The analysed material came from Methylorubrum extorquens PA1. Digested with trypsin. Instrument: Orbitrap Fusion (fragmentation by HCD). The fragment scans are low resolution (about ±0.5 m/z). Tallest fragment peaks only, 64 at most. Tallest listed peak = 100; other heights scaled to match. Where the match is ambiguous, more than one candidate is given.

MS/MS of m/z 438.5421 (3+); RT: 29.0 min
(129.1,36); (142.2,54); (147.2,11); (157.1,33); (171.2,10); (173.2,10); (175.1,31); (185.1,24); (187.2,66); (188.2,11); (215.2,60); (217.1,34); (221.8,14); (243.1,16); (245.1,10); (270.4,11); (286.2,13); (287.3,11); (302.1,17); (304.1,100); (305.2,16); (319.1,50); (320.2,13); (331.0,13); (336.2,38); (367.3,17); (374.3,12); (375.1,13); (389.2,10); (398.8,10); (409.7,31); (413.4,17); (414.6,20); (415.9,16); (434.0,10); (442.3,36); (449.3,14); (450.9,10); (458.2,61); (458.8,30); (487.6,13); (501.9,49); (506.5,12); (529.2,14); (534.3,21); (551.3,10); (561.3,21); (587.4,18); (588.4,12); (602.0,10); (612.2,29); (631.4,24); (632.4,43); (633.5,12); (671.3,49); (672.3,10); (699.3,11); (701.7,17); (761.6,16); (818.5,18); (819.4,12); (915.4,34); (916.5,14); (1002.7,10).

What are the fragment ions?
175.1 y1, 304.1 y2, 534.3 y4, 671.3 y5, 336.2 y5²⁺, 818.5 y6, 409.7 y6²⁺, 915.4 y7, 458.2 y7²⁺, 501.9 y8²⁺, 215.2 b2, 157.1 y1-H2O, 286.2 y2-H2O, 561.3 b10-H2O²⁺, 187.2 a2, 672.3 y5 13C, 819.4 y6 13C, 916.5 y7 13C

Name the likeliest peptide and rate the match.
#1 ITPSPFHDDER, very high